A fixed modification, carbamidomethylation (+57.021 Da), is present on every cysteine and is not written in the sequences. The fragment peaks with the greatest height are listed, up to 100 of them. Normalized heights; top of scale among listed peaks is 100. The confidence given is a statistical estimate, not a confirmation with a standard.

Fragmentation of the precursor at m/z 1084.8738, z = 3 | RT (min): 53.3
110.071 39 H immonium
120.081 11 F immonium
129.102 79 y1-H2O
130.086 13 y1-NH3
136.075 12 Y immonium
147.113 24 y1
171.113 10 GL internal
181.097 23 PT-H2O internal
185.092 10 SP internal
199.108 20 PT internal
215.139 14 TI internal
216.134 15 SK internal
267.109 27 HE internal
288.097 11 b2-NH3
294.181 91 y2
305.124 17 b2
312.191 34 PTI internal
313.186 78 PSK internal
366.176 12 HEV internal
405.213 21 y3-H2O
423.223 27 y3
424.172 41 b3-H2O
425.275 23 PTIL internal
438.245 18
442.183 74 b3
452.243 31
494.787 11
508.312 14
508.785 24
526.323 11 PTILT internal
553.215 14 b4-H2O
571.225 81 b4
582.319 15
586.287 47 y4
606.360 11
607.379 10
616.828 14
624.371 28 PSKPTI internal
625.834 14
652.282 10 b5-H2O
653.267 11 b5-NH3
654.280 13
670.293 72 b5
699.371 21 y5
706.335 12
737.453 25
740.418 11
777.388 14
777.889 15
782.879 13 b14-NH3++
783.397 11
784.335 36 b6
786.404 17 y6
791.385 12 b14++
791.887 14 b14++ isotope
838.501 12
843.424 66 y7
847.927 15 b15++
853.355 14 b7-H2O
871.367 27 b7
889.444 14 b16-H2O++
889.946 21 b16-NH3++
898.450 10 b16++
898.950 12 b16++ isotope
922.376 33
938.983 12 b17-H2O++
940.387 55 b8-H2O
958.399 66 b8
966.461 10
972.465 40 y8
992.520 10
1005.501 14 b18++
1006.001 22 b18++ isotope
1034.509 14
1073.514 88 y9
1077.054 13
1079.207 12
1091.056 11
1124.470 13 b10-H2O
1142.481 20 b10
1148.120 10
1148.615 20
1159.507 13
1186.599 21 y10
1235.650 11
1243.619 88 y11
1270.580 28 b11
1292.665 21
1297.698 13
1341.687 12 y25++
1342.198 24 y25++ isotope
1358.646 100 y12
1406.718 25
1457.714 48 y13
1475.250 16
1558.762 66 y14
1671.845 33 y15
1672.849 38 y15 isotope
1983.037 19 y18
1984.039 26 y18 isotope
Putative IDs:
1. NW(kyn)HEVNSSPSKPTILTVDGLTEGSLYEFK (90%)
Modified residues: oxidation to kynurenine on W2; Taxon: Homo sapiens; Precursor neutral mass: 3251.600 Da

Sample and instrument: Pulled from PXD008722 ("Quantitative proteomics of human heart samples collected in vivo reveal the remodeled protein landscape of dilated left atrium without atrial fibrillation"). Species: Homo sapiens. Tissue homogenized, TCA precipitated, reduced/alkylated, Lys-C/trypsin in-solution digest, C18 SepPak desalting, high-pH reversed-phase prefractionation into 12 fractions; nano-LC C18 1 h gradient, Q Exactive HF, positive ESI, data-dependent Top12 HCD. Sample details: material: right atrium biopsy; clinical group: mitral valve regurgitation; fraction: 3. Enzyme: trypsin. Fragmentation used: HCD.